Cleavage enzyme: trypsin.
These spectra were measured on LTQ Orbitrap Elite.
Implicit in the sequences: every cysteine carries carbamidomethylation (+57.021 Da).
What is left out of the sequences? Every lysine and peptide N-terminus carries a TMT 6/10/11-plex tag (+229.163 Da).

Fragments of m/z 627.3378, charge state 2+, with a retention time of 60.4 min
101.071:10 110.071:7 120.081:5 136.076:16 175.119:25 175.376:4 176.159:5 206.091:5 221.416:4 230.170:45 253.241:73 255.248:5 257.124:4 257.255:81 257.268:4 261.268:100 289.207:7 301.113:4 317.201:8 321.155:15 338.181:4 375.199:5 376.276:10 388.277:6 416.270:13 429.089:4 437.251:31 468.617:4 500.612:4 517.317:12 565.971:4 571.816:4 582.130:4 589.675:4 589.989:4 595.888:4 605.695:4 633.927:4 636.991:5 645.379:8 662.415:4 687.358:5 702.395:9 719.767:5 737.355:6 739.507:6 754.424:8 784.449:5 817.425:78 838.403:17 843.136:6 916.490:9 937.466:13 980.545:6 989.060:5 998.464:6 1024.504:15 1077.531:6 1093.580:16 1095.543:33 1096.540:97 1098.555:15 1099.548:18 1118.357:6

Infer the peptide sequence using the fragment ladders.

Precursor (2+) at m/z 627.3378: neutral mass 1252.661 Da.

y ions: C-terminus first, starting mass water plus a proton (19.018):
y1 175.119: +156.101 = R
y2 338.181: +163.062 = Y
y3 437.251: +99.070 = V
y? 737.355: +300.104 = a gap that may be H + Y, or N + W (this step gives no order)
y? 838.403: +101.048 = T
y? 937.466: +99.063 = V
Last y ion to whole peptide (MH+): 316.20 = S with the terminal +229.16

b series, N-terminal end first, starting from the mass of a proton (1.007):
b1 317.201: +316.194 = S with the terminal +229.16
b2 416.270: +99.069 = V
b3 517.317: +101.047 = T
b4 645.379: +128.062 = Q
b5 702.395: +57.016 = G
b6 817.425: +115.030 = D
b7 916.490: +99.065 = V
From the last b ion up to MH+ less water: 319.17 = a gap that may be R + Y (this step gives no order)

SVTQGDVYR matches; calculated mass 1252.661 Da.

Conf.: confident, 99%
Peak annotations: 175.12 y(1); 338.18 y(2); 437.25 y(3); 737.36 y(6); 838.40 y(7); 937.47 y(8); 317.20 b(1); 416.27 b(2); 517.32 b(3); 645.38 b(4); 702.40 b(5); 817.43 b(6); 916.49 b(7); 321.16 y(2)-NH3; 289.21 a(1); 388.28 a(2); 301.11 int. QGD; 101.07 Q immonium; 136.08 Y immonium; 230.17 tag ion